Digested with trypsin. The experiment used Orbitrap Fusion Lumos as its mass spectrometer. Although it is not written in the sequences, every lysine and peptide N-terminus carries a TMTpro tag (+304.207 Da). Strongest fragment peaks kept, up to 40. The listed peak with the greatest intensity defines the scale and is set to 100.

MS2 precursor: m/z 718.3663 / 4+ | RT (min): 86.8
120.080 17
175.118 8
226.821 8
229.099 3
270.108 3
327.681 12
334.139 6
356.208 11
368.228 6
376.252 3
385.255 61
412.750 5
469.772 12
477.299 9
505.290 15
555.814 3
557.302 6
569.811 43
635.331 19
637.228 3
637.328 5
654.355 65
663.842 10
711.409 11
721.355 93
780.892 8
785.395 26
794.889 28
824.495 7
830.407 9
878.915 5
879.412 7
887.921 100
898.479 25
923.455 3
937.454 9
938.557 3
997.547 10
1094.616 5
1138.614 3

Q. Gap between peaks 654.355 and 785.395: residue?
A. The spacing of 131.040 matches methionine (M), whose residue mass is 131.040.

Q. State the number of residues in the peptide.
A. Residue count: 24.

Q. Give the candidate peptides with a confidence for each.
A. ATPHINAEMGDFADVVLMPGDPLR - 0.99

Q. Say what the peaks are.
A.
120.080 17 imm F
175.118 8 y1
226.821 8 unassigned
229.099 3 internal MP
270.108 3 internal PGD
327.681 12 y6++
334.139 6 internal DFA
356.208 11 b4++
368.228 6 y3-NH3
376.252 3 b1
385.255 61 y3
412.750 5 b5++
469.772 12 b6++
477.299 9 b2
505.290 15 b7++
555.814 3 unassigned
557.302 6 y5
569.811 43 b8++
635.331 19 b9++
637.228 3 unassigned
637.328 5 y6-NH3
654.355 65 y6
663.842 10 b10++
711.409 11 b4
721.355 93 b11++
780.892 8 unassigned
785.395 26 y7
794.889 28 b12++
824.495 7 b5
830.407 9 b13++
878.915 5 b14-H2O++
879.412 7 b14-NH3++
887.921 100 b14++
898.479 25 y8
923.455 3 unassigned
937.454 9 b15++
938.557 3 unassigned
997.547 10 y9
1094.616 5 unassigned
1138.614 3 b8

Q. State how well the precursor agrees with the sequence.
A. The theoretical m/z is 718.3680, which gives an error of -2.3 ppm.

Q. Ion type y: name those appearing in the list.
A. y1, y3, y5, y6, y7, y8 and y9.

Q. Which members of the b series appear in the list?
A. b1, b2, b4, b5, b6, b7, b8, b9, b10, b11, b12, b13, b14 and b15.